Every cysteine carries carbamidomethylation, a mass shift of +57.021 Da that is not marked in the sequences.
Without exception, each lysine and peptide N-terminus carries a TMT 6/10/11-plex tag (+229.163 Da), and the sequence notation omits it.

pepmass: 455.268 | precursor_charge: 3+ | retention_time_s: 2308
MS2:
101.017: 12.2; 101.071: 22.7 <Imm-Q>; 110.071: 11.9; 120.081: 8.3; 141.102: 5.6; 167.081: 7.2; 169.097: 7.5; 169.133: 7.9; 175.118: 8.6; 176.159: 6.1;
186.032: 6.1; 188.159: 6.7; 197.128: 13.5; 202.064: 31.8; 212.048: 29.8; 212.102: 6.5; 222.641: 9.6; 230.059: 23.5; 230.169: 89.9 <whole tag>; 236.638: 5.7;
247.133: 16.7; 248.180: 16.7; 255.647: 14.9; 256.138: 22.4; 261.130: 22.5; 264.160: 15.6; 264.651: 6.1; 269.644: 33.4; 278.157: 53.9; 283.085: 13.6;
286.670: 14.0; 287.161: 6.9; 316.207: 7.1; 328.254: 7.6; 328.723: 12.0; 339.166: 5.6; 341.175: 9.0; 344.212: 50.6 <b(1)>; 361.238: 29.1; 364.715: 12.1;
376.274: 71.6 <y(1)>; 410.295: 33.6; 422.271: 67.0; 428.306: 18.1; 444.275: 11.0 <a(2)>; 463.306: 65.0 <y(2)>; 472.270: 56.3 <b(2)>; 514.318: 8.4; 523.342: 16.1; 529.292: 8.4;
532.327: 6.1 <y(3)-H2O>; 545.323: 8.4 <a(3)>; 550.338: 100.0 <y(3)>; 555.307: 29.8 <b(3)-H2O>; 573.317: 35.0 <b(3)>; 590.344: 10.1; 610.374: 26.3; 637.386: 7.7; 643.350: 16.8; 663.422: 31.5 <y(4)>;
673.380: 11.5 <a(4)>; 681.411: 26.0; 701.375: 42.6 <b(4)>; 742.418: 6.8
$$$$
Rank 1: NQTQLSSK, very strong, 99%
Mods: only the fixed ones
Chemical formula: C52[13C]8H104N14[15N]2O19
Theoretical neutral mass: 1362.7873 Da
Matched intensity: 45%
Protein: Serine/threonine-protein kinase 10 (Stk10, O55098)
Residues: 578-585

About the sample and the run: Sampled organism(s): Mus musculus. Recorded for this sample: material: CD4+ T cell blasts; extract: streptavidin affinity purification; mixed: p110δ-AviTag vs control pull-down, unstimulated vs TCR-stimulated. Digestion of the proteins employed trypsin. Instrument used: Q Exactive Plus. Fragmentation used: HCD.